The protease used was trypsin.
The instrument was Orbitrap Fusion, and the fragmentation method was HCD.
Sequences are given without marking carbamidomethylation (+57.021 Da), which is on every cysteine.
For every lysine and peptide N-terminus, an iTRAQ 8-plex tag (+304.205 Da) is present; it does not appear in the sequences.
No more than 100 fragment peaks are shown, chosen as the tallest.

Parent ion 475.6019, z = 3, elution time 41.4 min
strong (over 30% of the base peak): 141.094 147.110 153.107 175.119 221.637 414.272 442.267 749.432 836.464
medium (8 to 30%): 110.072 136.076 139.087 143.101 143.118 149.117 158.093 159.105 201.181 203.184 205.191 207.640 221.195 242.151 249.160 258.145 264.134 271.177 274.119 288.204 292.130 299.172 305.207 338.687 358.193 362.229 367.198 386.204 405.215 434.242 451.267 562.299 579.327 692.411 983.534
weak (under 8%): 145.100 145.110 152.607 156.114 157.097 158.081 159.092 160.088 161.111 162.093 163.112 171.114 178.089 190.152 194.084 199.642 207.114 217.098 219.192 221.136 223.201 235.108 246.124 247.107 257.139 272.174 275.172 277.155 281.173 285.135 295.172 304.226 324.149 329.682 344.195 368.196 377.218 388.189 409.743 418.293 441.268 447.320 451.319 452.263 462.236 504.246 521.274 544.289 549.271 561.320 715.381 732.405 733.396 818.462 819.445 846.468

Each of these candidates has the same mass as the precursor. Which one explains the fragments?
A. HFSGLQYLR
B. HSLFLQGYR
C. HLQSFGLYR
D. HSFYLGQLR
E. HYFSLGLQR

Result: A, HFSGLQYLR. Looking at matched b and y ions, we get 13 for A, 4 for B, 5 for C, 7 for D and 4 for E.

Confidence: 0.99
Explained peaks:
  110.072 imm(H)
  136.076 imm(Y)
  143.118 GL-CO internal
  158.093 y1-NH3
  171.114 GL internal
  175.119 y1
  207.114 FS-CO internal
  217.098 FS-H2O internal
  221.637 b1++
  235.108 FS internal
  242.151 LQ internal
  249.160 YL-CO internal
  258.145 SGL internal
  264.134 QY-CO internal
  271.177 y2-NH3
  277.155 YL internal
  288.204 y2
  292.130 QY internal
  295.172 b2++
  299.172 GLQ internal
  329.682 b3-H2O++
  338.687 b3++
  358.193 b4-H2O++
  367.198 b4++
  386.204 SGLQ internal
  405.215 LQY internal
  434.242 y3-NH3
  451.267 y3
  462.236 GLQY internal
  561.320 y4-H2O
  562.299 y4-NH3
  579.327 y4
  692.411 y5
  715.381 b4-H2O
  732.405 y6-NH3
  733.396 b4
  749.432 y6
  818.462 y7-H2O
  819.445 y7-NH3
  836.464 y7
  983.534 y8